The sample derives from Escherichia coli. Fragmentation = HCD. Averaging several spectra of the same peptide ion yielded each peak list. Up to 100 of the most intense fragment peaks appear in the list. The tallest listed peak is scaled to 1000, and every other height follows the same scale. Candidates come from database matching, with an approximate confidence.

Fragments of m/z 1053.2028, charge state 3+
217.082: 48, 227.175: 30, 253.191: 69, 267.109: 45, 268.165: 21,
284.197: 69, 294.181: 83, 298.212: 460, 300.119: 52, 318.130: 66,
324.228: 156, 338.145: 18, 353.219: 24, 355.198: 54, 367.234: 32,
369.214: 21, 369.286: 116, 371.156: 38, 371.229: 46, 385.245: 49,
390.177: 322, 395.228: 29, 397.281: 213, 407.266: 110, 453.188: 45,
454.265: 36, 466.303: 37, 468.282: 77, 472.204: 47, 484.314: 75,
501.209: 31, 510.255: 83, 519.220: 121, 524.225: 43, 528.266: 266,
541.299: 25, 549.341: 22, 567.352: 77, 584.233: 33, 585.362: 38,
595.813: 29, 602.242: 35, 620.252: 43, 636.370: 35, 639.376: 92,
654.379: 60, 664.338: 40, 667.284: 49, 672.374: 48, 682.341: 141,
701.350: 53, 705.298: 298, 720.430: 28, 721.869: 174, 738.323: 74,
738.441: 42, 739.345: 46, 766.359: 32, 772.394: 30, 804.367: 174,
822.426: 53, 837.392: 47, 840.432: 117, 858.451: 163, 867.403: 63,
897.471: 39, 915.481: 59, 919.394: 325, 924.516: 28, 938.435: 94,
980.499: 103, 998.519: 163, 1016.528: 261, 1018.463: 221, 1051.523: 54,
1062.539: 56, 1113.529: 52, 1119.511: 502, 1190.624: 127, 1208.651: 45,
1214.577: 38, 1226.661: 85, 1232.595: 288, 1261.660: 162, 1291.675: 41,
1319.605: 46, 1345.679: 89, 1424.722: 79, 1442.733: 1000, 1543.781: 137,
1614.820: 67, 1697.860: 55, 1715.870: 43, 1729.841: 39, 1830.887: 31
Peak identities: {"internal TD": 217.082, "internal LL": 227.175, "internal EH": 267.109, "internal AIV": 284.197, "b3": 298.212, "internal TTD-H2O": 300.119, "internal TTD": 318.130, "internal PLL": 324.228, "internal EHA": 338.145, "internal GTPL": 369.214, "a4": 369.286, "internal AIVS": 371.229, "y3": 390.177, "b4": 397.281, "internal WEH": 453.188, "b5-H2O": 466.303, "b5": 484.314, "y4-H2O": 501.209, "y4": 519.220, "internal WEHA": 524.225, "internal PLTTD": 528.266, "b6-H2O": 567.352, "b6": 585.362, "internal PLLTVD": 639.376, "b7-H2O": 654.379, "y11-H2O^2": 664.338, "y5": 705.298, "y12^2": 721.869, "y13^2": 772.394, "y6": 804.367, "b9": 858.451, "b10-H2O": 897.471, "b10": 915.481, "y7": 919.394, "b11-H2O": 998.519, "b11": 1016.528, "y8": 1018.463, "y19-H2O^2": 1062.539, "y9": 1119.511, "b13-H2O": 1208.651, "y10-H2O": 1214.577, "b13": 1226.661, "y10": 1232.595, "y11": 1345.679, "y12-H2O": 1424.722, "y12": 1442.733, "b16": 1543.781, "b17": 1614.820, "b18-H2O": 1697.860, "b18": 1715.870, "y15": 1729.841, "y16": 1830.887}
Proposed sequence: LAIVSTSN(+0.98)AGTPLTTDATPLLTVDVWEHAY [99%]
Calculated monoisotopic mass: 3156.5867 Da
Share of listed intensity explained: 74%
Protein match: Superoxide dismutase [Fe] (sodB, P0AGD3)
Species: Escherichia coli
Order taken from the database: L1-I3, S7-A9, P12-L13, H28-Y30